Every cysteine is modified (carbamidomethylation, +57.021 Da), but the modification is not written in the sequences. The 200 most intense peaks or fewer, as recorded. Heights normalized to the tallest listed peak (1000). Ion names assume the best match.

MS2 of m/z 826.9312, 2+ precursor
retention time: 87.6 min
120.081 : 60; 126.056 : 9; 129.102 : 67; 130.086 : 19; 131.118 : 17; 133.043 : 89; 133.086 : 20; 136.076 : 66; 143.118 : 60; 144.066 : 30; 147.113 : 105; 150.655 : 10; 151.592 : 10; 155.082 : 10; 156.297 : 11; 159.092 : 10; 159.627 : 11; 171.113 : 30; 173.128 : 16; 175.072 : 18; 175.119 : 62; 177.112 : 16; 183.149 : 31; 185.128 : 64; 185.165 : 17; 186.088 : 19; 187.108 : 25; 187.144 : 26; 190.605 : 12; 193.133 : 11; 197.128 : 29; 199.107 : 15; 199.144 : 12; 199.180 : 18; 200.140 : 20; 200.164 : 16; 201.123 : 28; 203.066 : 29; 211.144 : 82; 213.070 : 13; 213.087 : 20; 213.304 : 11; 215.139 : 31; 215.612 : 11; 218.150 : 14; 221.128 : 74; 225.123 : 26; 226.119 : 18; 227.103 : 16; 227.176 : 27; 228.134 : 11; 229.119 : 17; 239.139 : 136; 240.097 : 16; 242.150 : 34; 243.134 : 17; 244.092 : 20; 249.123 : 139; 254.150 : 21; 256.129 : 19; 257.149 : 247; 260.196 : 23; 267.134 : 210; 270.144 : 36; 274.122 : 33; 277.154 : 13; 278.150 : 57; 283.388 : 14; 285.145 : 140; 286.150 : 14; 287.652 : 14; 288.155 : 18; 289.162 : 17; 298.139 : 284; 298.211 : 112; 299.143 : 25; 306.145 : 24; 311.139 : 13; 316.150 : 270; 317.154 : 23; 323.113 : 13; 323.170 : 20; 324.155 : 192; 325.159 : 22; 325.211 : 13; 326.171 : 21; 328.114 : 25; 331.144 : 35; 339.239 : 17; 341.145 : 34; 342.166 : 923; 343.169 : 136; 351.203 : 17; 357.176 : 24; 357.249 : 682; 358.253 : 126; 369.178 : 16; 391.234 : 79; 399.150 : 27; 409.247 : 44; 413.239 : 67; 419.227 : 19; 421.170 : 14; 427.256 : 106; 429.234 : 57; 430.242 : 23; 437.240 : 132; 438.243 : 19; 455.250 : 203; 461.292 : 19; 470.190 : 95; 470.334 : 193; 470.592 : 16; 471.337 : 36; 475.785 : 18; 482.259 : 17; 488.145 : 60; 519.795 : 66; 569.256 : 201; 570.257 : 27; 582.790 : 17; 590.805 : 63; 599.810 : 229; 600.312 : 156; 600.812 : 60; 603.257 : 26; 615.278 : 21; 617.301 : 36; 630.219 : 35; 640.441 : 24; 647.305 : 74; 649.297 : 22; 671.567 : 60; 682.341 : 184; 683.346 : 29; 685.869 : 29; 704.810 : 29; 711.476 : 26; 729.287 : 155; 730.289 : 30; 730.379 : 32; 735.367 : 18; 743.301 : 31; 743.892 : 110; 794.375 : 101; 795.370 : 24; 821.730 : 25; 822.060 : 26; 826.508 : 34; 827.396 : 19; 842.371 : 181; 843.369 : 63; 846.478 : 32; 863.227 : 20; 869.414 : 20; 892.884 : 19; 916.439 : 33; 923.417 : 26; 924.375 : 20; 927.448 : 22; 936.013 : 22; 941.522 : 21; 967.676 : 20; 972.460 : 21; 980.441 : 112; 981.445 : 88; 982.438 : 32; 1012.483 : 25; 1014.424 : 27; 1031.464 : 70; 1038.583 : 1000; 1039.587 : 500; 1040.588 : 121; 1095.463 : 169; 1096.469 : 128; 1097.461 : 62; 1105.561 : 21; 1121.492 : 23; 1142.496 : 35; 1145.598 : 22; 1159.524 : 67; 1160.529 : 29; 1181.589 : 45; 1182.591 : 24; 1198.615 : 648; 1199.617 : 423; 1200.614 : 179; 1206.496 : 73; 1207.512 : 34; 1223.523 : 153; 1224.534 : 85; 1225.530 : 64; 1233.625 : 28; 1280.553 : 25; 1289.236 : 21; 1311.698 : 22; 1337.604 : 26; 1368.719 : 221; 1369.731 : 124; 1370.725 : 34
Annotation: 1038.583 (y10); 342.166 (b3); 357.249 (y3); 1198.615 (y11); 1039.587 (y10 isotope); 1199.617 (y11 isotope); 257.149 (a2); 599.810 (y11^2+); 1368.719 (y13); 267.134 (b2-18); 455.250 (b4); 569.256 (int. PDDAAV); 470.334 (y4); 324.155 (b3-18); 1200.614 (y11 2nd isotope); 600.312 (y11^2+ isotope); 285.145 (b2); 343.169 (b3 isotope); 437.240 (b4-18); 358.253 (y3 isotope); 1369.731 (y13 isotope); 1040.588 (y10 2nd isotope); 427.256 (a4); 147.113 (y1); 470.190 (int. PDDAA); 133.043 (Imm-C(cam)); 211.144 (int. IP); 129.102 (y1-18); 519.795 (y10^2+); 590.805 (y11-18^2+); 488.145 (int. CPDD); 600.812 (y11^2+ 2nd isotope); 143.118 (int. LG-28); 1181.589 (y11-17); 471.337 (y4 isotope); 331.144 (int. GIC); 1370.725 (y13 2nd isotope); 242.150 (int. AAV); 274.122 (int. IC); 183.149 (int. IP-28); 171.113 (int. LG); 144.066 (a1); 570.257 (int. PDDAAV isotope); 399.150 (int. PDDA); 711.476 (y7); 328.114 (int. PDD); 357.176 (int. DAAV); 640.441 (y6); 1182.591 (y11-17 isotope); 260.196 (y2); 1311.698 (y12); 325.159 (b3-18 isotope); 615.278 (b5); 941.522 (y9); 213.087 (int. PD); 924.375 (b8-18); 130.086 (y1-17); 438.243 (b4-18 isotope); 339.239 (y3-18); 286.150 (b2 isotope)
Assignment: (ac)-ELGICPDDAAVIPIK [very high, 99%]
Modified residues: acetylation on the N-terminus | Precursor error: -0.8 ppm | Cleavages seen: 11 of 14

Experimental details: The sample was sourced from Homo sapiens. Recorded for this sample: strain: A549; material: cells; treatment: TNF-alpha; extract: FLAG-TNF receptor complex pull-down, in-gel digestion; method: SILAC labelling; fraction: 8. The peptides result from digestion with trypsin. Peptide fragmentation: HCD.